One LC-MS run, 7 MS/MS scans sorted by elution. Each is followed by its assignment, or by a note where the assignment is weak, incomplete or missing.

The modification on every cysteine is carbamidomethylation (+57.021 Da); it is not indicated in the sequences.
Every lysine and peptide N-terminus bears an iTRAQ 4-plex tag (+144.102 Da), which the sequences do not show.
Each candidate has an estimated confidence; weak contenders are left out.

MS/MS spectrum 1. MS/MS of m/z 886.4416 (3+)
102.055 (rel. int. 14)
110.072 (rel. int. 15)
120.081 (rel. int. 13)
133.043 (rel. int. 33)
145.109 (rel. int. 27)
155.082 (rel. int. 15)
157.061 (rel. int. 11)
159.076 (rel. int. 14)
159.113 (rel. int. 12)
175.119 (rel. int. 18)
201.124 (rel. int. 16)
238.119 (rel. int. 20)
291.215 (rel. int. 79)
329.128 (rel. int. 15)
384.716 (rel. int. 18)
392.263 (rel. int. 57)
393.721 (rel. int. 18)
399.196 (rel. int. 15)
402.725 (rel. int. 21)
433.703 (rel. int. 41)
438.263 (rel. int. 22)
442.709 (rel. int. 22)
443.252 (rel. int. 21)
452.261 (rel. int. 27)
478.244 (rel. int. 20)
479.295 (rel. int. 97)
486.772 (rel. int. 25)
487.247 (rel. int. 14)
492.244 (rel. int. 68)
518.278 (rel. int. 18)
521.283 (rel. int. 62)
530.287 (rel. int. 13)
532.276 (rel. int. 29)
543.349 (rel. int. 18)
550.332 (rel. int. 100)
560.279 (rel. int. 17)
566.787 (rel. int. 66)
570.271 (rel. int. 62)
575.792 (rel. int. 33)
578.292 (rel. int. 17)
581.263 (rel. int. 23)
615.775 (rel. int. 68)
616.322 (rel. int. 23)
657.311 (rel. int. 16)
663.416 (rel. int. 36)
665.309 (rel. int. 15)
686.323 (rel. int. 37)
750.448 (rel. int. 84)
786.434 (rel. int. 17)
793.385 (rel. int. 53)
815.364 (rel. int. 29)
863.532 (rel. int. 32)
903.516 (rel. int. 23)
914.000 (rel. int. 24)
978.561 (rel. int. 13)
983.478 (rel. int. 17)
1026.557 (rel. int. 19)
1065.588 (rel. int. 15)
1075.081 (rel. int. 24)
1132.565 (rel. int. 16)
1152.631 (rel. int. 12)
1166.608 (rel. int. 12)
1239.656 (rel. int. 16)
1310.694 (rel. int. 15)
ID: KGS(ph)SSSVCSVASSSDISLASTK
Estimated probability: 0.30
Also possible: KGSSS(ph)SVCSVASSSDISLASTK (0.30); KGSS(ph)SSVCSVASSSDISLASTK (0.20); KGSSSS(ph)VCSVASSSDISLASTK (0.15)
Too few site-determining ions to place the modification firmly.
Source protein: E3 ubiquitin-protein ligase HECTD1 (Hectd1, Q69ZR2)
Peaks accounted for for the first candidate:
102.055 (rel. int. 14) ?
110.072 (rel. int. 15) ?
120.081 (rel. int. 13) ?
133.043 (rel. int. 33) Imm-C(cam)
145.109 (rel. int. 27) cleaved tag
155.082 (rel. int. 15) ?
157.061 (rel. int. 11) ?
159.076 (rel. int. 14) internal AS
159.113 (rel. int. 12) ?
175.119 (rel. int. 18) ?
201.124 (rel. int. 16) internal IS
238.119 (rel. int. 20) ?
291.215 (rel. int. 79) y1
329.128 (rel. int. 15) ?
384.716 (rel. int. 18) ?
392.263 (rel. int. 57) y2
393.721 (rel. int. 18) ?
399.196 (rel. int. 15) b5-H2O²⁺
402.725 (rel. int. 21) b6-H3PO4²⁺
433.703 (rel. int. 41) ?
438.263 (rel. int. 22) ?
442.709 (rel. int. 22) b6-H2O²⁺
443.252 (rel. int. 21) ?
452.261 (rel. int. 27) b7-H3PO4²⁺
478.244 (rel. int. 20) ?
479.295 (rel. int. 97) y3
486.772 (rel. int. 25) ?
487.247 (rel. int. 14) ?
492.244 (rel. int. 68) b7-H2O²⁺
518.278 (rel. int. 18) ?
521.283 (rel. int. 62) ?
530.287 (rel. int. 13) ?
532.276 (rel. int. 29) b8-H3PO4²⁺
543.349 (rel. int. 18) b3-H3PO4
550.332 (rel. int. 100) y4
560.279 (rel. int. 17) ?
566.787 (rel. int. 66) ?
570.271 (rel. int. 62) ?
575.792 (rel. int. 33) b9-H3PO4²⁺
578.292 (rel. int. 17) ?
581.263 (rel. int. 23) b8²⁺
615.775 (rel. int. 68) b9-H2O²⁺
616.322 (rel. int. 23) ?
657.311 (rel. int. 16) ?
663.416 (rel. int. 36) y5
665.309 (rel. int. 15) b10-H2O²⁺
686.323 (rel. int. 37) ?
750.448 (rel. int. 84) y6
786.434 (rel. int. 17) ?
793.385 (rel. int. 53) ?
815.364 (rel. int. 29) ?
863.532 (rel. int. 32) y7
903.516 (rel. int. 23) b7-H3PO4
914.000 (rel. int. 24) ?
978.561 (rel. int. 13) y8
983.478 (rel. int. 17) b7-H2O
1026.557 (rel. int. 19) ?
1065.588 (rel. int. 15) y9
1075.081 (rel. int. 24) ?
1132.565 (rel. int. 16) ?
1152.631 (rel. int. 12) y10
1166.608 (rel. int. 12) ?
1239.656 (rel. int. 16) y11
1310.694 (rel. int. 15) y12

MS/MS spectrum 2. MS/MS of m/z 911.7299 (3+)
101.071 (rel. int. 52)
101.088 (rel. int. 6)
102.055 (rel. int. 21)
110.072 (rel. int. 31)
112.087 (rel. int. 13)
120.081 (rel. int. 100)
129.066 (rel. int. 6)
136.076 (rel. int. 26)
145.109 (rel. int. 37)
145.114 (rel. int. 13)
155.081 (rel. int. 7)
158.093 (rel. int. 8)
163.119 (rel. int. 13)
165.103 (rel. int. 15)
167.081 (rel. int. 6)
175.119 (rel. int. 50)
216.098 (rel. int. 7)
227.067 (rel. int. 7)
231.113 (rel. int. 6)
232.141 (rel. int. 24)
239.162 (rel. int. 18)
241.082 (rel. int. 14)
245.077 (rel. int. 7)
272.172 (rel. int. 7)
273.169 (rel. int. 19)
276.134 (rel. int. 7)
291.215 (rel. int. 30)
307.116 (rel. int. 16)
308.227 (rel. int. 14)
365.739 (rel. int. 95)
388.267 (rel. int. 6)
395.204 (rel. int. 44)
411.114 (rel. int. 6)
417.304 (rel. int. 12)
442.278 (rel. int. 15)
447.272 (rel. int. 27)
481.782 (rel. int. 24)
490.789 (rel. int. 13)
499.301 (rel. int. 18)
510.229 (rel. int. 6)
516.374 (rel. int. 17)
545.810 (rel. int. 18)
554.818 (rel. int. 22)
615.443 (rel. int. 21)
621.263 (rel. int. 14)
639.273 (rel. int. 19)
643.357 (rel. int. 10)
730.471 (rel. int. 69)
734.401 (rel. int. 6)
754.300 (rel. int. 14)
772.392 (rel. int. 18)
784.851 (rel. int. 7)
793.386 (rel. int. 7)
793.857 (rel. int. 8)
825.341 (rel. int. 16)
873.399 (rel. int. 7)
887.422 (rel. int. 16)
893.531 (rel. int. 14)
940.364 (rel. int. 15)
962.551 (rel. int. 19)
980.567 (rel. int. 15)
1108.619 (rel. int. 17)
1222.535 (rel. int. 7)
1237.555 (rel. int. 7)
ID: QFSVQAEDERES(ph)TDDESNPLGR
Estimated probability: 0.45
Also possible: QFSVQAEDEREST(ph)DDESNPLGR (0.40); QFS(ph)VQAEDERESTDDESNPLGR (0.05)
Too few site-determining ions to place the modification firmly.
Source protein: E3 ubiquitin-protein ligase TRIP12 (Trip12, G5E870)
Peaks accounted for for the first candidate:
101.071 (rel. int. 52) Imm-Q
101.088 (rel. int. 6) ?
102.055 (rel. int. 21) Imm-E
110.072 (rel. int. 31) ?
112.087 (rel. int. 13) Imm-R-NH3
120.081 (rel. int. 100) Imm-F
129.066 (rel. int. 6) ?
136.076 (rel. int. 26) ?
145.109 (rel. int. 37) cleaved tag
145.114 (rel. int. 13) ?
155.081 (rel. int. 7) ?
158.093 (rel. int. 8) y1-NH3
163.119 (rel. int. 13) ?
165.103 (rel. int. 15) ?
167.081 (rel. int. 6) ?
175.119 (rel. int. 50) y1
216.098 (rel. int. 7) ?
227.067 (rel. int. 7) ?
231.113 (rel. int. 6) ?
232.141 (rel. int. 24) y2
239.162 (rel. int. 18) ?
241.082 (rel. int. 14) ?
245.077 (rel. int. 7) ?
272.172 (rel. int. 7) ?
273.169 (rel. int. 19) b1
276.134 (rel. int. 7) ?
291.215 (rel. int. 30) ?
307.116 (rel. int. 16) ?
308.227 (rel. int. 14) ?
365.739 (rel. int. 95) ?
388.267 (rel. int. 6) ?
395.204 (rel. int. 44) ?
411.114 (rel. int. 6) ?
417.304 (rel. int. 12) ?
442.278 (rel. int. 15) y4
447.272 (rel. int. 27) ?
481.782 (rel. int. 24) ?
490.789 (rel. int. 13) ?
499.301 (rel. int. 18) ?
510.229 (rel. int. 6) ?
516.374 (rel. int. 17) ?
545.810 (rel. int. 18) ?
554.818 (rel. int. 22) ?
615.443 (rel. int. 21) ?
621.263 (rel. int. 14) ?
639.273 (rel. int. 19) ?
643.357 (rel. int. 10) y6
730.471 (rel. int. 69) ?
734.401 (rel. int. 6) b5
754.300 (rel. int. 14) ?
772.392 (rel. int. 18) y7
784.851 (rel. int. 7) ?
793.386 (rel. int. 7) ?
793.857 (rel. int. 8) y14-H3PO4²⁺
825.341 (rel. int. 16) ?
873.399 (rel. int. 7) ?
887.422 (rel. int. 16) y8
893.531 (rel. int. 14) ?
940.364 (rel. int. 15) ?
962.551 (rel. int. 19) ?
980.567 (rel. int. 15) ?
1108.619 (rel. int. 17) ?
1222.535 (rel. int. 7) ?
1237.555 (rel. int. 7) ?

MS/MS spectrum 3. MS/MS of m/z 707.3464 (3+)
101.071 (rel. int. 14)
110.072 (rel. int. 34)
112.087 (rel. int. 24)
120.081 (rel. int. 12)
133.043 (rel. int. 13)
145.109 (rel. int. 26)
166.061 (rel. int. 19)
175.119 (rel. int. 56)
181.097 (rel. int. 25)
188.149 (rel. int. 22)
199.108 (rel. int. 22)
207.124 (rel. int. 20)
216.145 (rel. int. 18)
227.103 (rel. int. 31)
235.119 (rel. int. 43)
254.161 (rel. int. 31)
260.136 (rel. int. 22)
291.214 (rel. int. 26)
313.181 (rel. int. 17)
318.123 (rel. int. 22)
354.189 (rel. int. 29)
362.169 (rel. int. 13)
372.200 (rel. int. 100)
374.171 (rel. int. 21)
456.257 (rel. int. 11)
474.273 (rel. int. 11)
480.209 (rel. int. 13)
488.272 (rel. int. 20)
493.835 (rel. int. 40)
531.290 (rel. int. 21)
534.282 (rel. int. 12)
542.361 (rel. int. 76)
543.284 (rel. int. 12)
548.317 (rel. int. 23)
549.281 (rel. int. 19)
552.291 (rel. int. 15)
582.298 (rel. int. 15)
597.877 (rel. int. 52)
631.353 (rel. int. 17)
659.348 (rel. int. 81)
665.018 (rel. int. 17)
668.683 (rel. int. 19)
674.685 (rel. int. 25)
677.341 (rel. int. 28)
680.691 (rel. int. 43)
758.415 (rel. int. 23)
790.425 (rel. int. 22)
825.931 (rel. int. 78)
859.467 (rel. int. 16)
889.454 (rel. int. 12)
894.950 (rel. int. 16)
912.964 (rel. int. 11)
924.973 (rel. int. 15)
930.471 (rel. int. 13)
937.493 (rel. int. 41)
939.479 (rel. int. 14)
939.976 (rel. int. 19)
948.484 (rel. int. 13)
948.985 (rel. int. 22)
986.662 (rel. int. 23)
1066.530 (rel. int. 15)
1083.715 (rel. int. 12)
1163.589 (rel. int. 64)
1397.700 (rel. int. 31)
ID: ASS(ph)PRPHPEFLQTLCR
Estimated probability: 0.98
Also possible: none close
Chemical formula: C86[13C]3H143N27[15N]O28PS; Source protein: Integrator complex assembly factor BRAT1 (Brat1, Q8C3R1)
Peaks accounted for:
101.071 (rel. int. 14) Imm-Q
110.072 (rel. int. 34) Imm-H
112.087 (rel. int. 24) Imm-R-NH3
120.081 (rel. int. 12) Imm-F
133.043 (rel. int. 13) Imm-C(cam)
145.109 (rel. int. 26) cleaved tag
166.061 (rel. int. 19) ?
175.119 (rel. int. 56) y1
181.097 (rel. int. 25) ?
188.149 (rel. int. 22) a1
199.108 (rel. int. 22) ?
207.124 (rel. int. 20) ?
216.145 (rel. int. 18) b1
227.103 (rel. int. 31) ?
235.119 (rel. int. 43) ?
254.161 (rel. int. 31) ?
260.136 (rel. int. 22) ?
291.214 (rel. int. 26) ?
313.181 (rel. int. 17) b5-H3PO4²⁺
318.123 (rel. int. 22) y2-NH3
354.189 (rel. int. 29) ?
362.169 (rel. int. 13) b5²⁺
372.200 (rel. int. 100) b3-H3PO4
374.171 (rel. int. 21) internal PEF
456.257 (rel. int. 11) ?
474.273 (rel. int. 11) ?
480.209 (rel. int. 13) ?
488.272 (rel. int. 20) internal PRPH
493.835 (rel. int. 40) ?
531.290 (rel. int. 21) ?
534.282 (rel. int. 12) ?
542.361 (rel. int. 76) ?
543.284 (rel. int. 12) b9-H3PO4²⁺
548.317 (rel. int. 23) ?
549.281 (rel. int. 19) y4
552.291 (rel. int. 15) ?
582.298 (rel. int. 15) y9²⁺
597.877 (rel. int. 52) ?
631.353 (rel. int. 17) ?
659.348 (rel. int. 81) ?
665.018 (rel. int. 17) ?
668.683 (rel. int. 19) ?
674.685 (rel. int. 25) precursor-H3PO4³⁺
677.341 (rel. int. 28) y5
680.691 (rel. int. 43) ?
758.415 (rel. int. 23) ?
790.425 (rel. int. 22) y6
825.931 (rel. int. 78) y13²⁺
859.467 (rel. int. 16) b7-H3PO4
889.454 (rel. int. 12) ?
894.950 (rel. int. 16) ?
912.964 (rel. int. 11) ?
924.973 (rel. int. 15) ?
930.471 (rel. int. 13) ?
937.493 (rel. int. 41) y7
939.479 (rel. int. 14) ?
939.976 (rel. int. 19) ?
948.484 (rel. int. 13) ?
948.985 (rel. int. 22) ?
986.662 (rel. int. 23) ?
1066.530 (rel. int. 15) y8
1083.715 (rel. int. 12) ?
1163.589 (rel. int. 64) y9
1397.700 (rel. int. 31) y11

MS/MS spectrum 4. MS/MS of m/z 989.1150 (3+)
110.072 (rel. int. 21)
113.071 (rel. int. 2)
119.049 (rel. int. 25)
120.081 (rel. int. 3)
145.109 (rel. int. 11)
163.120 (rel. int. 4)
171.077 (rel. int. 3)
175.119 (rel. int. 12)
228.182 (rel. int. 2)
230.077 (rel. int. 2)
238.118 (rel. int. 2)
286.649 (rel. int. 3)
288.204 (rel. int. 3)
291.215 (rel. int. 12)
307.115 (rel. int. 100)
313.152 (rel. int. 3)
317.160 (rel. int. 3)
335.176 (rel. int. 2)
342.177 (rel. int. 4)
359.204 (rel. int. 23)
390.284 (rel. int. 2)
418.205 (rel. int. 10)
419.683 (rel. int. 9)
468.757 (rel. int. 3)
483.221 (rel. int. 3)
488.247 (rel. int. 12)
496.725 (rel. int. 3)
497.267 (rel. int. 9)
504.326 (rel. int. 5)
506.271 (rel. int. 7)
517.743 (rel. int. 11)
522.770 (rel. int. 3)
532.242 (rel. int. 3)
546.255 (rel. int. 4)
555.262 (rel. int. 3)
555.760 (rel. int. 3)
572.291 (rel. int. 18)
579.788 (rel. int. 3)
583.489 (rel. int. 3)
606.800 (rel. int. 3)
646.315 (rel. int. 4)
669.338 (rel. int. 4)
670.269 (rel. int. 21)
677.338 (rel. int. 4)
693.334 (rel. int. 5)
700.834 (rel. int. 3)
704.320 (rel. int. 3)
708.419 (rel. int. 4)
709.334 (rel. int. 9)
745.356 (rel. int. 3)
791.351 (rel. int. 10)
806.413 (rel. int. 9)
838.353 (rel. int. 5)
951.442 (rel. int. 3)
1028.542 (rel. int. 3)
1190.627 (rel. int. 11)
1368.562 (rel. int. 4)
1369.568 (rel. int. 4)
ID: unidentified

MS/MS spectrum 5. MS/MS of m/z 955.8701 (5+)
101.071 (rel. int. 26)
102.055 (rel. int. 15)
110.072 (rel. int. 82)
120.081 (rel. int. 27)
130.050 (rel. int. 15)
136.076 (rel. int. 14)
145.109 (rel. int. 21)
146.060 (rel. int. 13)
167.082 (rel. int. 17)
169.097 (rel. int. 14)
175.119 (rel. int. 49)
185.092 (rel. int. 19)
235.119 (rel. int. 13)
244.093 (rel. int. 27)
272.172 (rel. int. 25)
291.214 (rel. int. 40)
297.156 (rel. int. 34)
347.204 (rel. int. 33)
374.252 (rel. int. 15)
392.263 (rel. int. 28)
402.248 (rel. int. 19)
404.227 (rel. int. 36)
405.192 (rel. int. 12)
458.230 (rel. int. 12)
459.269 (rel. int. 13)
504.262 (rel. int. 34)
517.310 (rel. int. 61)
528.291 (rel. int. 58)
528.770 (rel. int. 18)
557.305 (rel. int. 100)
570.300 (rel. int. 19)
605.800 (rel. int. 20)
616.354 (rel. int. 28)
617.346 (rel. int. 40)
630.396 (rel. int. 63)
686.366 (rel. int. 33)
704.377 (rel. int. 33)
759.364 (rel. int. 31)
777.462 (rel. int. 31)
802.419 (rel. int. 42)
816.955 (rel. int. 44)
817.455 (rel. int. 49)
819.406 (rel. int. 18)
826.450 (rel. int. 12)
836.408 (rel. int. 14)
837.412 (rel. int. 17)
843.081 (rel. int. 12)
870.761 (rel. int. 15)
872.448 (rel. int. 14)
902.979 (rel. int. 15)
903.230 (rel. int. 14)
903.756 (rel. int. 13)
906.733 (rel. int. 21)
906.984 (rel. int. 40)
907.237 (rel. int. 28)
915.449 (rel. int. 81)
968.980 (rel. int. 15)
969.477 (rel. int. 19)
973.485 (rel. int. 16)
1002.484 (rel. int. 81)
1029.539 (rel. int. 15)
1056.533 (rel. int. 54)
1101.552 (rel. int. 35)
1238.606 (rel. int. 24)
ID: unknown

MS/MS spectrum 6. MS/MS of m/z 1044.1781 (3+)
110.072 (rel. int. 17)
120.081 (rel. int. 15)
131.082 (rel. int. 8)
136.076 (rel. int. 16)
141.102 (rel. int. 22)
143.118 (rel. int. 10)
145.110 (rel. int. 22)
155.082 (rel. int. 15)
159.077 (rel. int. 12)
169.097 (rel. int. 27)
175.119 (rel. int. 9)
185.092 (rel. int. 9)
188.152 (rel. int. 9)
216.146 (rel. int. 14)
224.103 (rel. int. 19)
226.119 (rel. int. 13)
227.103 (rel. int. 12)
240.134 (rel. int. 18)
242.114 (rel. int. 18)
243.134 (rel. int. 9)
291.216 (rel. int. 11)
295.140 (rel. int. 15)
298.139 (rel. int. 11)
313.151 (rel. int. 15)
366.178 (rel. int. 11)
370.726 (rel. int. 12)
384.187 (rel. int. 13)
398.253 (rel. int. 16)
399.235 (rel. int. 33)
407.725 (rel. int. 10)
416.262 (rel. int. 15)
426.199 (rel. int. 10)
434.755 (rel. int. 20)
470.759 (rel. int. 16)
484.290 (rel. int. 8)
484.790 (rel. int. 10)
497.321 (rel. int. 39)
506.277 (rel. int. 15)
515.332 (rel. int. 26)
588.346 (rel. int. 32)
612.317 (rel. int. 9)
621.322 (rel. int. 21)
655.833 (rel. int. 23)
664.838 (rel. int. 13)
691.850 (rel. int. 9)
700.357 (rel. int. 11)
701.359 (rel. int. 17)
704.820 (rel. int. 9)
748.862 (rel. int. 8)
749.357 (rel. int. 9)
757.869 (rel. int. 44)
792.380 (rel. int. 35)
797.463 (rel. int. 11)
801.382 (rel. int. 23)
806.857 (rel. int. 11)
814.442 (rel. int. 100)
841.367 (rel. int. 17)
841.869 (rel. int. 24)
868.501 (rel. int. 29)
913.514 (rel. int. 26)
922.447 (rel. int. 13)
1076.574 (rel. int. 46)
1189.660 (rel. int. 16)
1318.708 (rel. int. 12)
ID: AASVRQNS(ph)ATESADSIEIYVPEAQTRL
Estimated probability: 0.75
Also possible: AAS(ph)VRQNSATESADSIEIYVPEAQTRL (0.20)
Too few site-determining ions to place the modification firmly.
Source protein: Disks large-associated protein 4 (Dlgap4, B1AZP2)
Peaks accounted for for the first candidate:
110.072 (rel. int. 17) ?
120.081 (rel. int. 15) ?
131.082 (rel. int. 8) internal AS-CO
136.076 (rel. int. 16) Imm-Y
141.102 (rel. int. 22) ?
143.118 (rel. int. 10) ?
145.110 (rel. int. 22) cleaved tag
155.082 (rel. int. 15) ?
159.077 (rel. int. 12) internal AS
169.097 (rel. int. 27) ?
175.119 (rel. int. 9) ?
185.092 (rel. int. 9) ?
188.152 (rel. int. 9) a1
216.146 (rel. int. 14) b1
224.103 (rel. int. 19) ?
226.119 (rel. int. 13) ?
227.103 (rel. int. 12) internal PE
240.134 (rel. int. 18) ?
242.114 (rel. int. 18) ?
243.134 (rel. int. 9) internal IE
291.216 (rel. int. 11) ?
295.140 (rel. int. 15) ?
298.139 (rel. int. 11) internal PEA
313.151 (rel. int. 15) ?
366.178 (rel. int. 11) ?
370.726 (rel. int. 12) ?
384.187 (rel. int. 13) ?
398.253 (rel. int. 16) ?
399.235 (rel. int. 33) ?
407.725 (rel. int. 10) y7²⁺
416.262 (rel. int. 15) ?
426.199 (rel. int. 10) internal PEAQ
434.755 (rel. int. 20) ?
470.759 (rel. int. 16) b8-H3PO4²⁺
484.290 (rel. int. 8) ?
484.790 (rel. int. 10) ?
497.321 (rel. int. 39) ?
506.277 (rel. int. 15) b9-H3PO4²⁺
515.332 (rel. int. 26) ?
588.346 (rel. int. 32) y5
612.317 (rel. int. 9) ?
621.322 (rel. int. 21) b11-H3PO4²⁺
655.833 (rel. int. 23) ?
664.838 (rel. int. 13) b12-H3PO4²⁺
691.850 (rel. int. 9) ?
700.357 (rel. int. 11) y6-NH3
701.359 (rel. int. 17) ?
704.820 (rel. int. 9) b12-H2O²⁺
748.862 (rel. int. 8) ?
749.357 (rel. int. 9) ?
757.869 (rel. int. 44) b14-H3PO4²⁺
792.380 (rel. int. 35) ?
797.463 (rel. int. 11) ?
801.382 (rel. int. 23) b15-H3PO4²⁺
806.857 (rel. int. 11) b14²⁺
814.442 (rel. int. 100) y7
841.367 (rel. int. 17) b15-H2O²⁺
841.869 (rel. int. 24) b15-NH3²⁺
868.501 (rel. int. 29) ?
913.514 (rel. int. 26) y8
922.447 (rel. int. 13) b17-H3PO4²⁺
1076.574 (rel. int. 46) y9
1189.660 (rel. int. 16) y10
1318.708 (rel. int. 12) y11

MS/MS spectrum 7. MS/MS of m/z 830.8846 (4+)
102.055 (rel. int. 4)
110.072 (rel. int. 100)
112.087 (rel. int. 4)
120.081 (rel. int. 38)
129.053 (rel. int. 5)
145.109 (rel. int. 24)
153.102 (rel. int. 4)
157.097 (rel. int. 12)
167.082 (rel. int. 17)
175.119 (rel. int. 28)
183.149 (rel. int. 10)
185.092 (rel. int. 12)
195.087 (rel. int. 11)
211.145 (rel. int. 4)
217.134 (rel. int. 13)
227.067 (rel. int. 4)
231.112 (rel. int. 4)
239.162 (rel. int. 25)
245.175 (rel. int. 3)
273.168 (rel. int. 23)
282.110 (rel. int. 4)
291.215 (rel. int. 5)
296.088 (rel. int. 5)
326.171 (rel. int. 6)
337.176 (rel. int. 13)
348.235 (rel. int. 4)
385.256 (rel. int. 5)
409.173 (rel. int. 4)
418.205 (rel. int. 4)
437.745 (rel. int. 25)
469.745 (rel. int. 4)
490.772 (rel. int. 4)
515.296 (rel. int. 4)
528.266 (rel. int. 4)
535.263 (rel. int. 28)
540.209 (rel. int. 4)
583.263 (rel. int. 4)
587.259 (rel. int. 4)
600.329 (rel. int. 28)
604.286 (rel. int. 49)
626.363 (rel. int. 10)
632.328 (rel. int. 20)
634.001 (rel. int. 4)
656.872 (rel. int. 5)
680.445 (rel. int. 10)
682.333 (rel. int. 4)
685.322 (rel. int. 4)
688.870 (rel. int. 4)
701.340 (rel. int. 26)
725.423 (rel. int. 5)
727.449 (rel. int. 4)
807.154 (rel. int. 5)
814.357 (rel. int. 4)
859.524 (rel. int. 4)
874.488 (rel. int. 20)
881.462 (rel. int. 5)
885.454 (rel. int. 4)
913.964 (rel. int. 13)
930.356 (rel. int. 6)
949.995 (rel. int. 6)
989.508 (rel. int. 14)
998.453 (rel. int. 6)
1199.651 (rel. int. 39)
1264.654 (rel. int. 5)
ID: QFDS(ph)PMPSPFHGGSFTLPLDTM(ox)KNER
Estimated probability: 0.90
Also possible: none close
Chemical formula: C138[13C]6H219N36[15N]2O46PS2; Source protein: Microtubule-associated protein 2 (Map2, P20357)
Peaks accounted for:
102.055 (rel. int. 4) Imm-E
110.072 (rel. int. 100) Imm-H
112.087 (rel. int. 4) Imm-R-NH3
120.081 (rel. int. 38) Imm-F
129.053 (rel. int. 5) ?
145.109 (rel. int. 24) cleaved tag
153.102 (rel. int. 4) ?
157.097 (rel. int. 12) internal PS-CO
167.082 (rel. int. 17) internal PS-H2O
175.119 (rel. int. 28) y1
183.149 (rel. int. 10) internal LP-CO
185.092 (rel. int. 12) internal PS
195.087 (rel. int. 11) internal HG
211.145 (rel. int. 4) internal LP
217.134 (rel. int. 13) ?
227.067 (rel. int. 4) ?
231.112 (rel. int. 4) ?
239.162 (rel. int. 25) ?
245.175 (rel. int. 3) a1
273.168 (rel. int. 23) b1
282.110 (rel. int. 4) ?
291.215 (rel. int. 5) ?
296.088 (rel. int. 5) ?
326.171 (rel. int. 6) internal PLD
337.176 (rel. int. 13) ?
348.235 (rel. int. 4) ?
385.256 (rel. int. 5) ?
409.173 (rel. int. 4) ?
418.205 (rel. int. 4) y3
437.745 (rel. int. 25) y6-CH4SO²⁺
469.745 (rel. int. 4) y6²⁺
490.772 (rel. int. 4) ?
515.296 (rel. int. 4) ?
528.266 (rel. int. 4) ?
535.263 (rel. int. 28) b3
540.209 (rel. int. 4) ?
583.263 (rel. int. 4) internal PFHGGS
587.259 (rel. int. 4) ?
600.329 (rel. int. 28) y9-CH4SO²⁺
604.286 (rel. int. 49) b4-H3PO4
626.363 (rel. int. 10) ?
632.328 (rel. int. 20) y9²⁺
634.001 (rel. int. 4) ?
656.872 (rel. int. 5) y10-CH4SO²⁺
680.445 (rel. int. 10) ?
682.333 (rel. int. 4) ?
685.322 (rel. int. 4) ?
688.870 (rel. int. 4) y10²⁺
701.340 (rel. int. 26) b5-H3PO4
725.423 (rel. int. 5) ?
727.449 (rel. int. 4) ?
807.154 (rel. int. 5) ?
814.357 (rel. int. 4) ?
859.524 (rel. int. 4) ?
874.488 (rel. int. 20) y6-CH4SO
881.462 (rel. int. 5) ?
885.454 (rel. int. 4) ?
913.964 (rel. int. 13) ?
930.356 (rel. int. 6) b6
949.995 (rel. int. 6) ?
989.508 (rel. int. 14) y7-CH4SO
998.453 (rel. int. 6) ?
1199.651 (rel. int. 39) y9-CH4SO
1264.654 (rel. int. 5) ?

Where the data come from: The sample was obtained from Mus musculus. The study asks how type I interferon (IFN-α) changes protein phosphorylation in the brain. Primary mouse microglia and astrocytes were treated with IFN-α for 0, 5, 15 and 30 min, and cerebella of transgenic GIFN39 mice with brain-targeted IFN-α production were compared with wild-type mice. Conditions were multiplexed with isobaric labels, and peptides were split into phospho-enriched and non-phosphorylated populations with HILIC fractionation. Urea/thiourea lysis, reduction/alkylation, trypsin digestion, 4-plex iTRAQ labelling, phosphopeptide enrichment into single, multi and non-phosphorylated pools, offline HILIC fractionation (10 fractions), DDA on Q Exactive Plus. Experimental condition: material: primary astrocytes; extract: singly phosphorylated peptides; fraction: 2. The protease here was trypsin.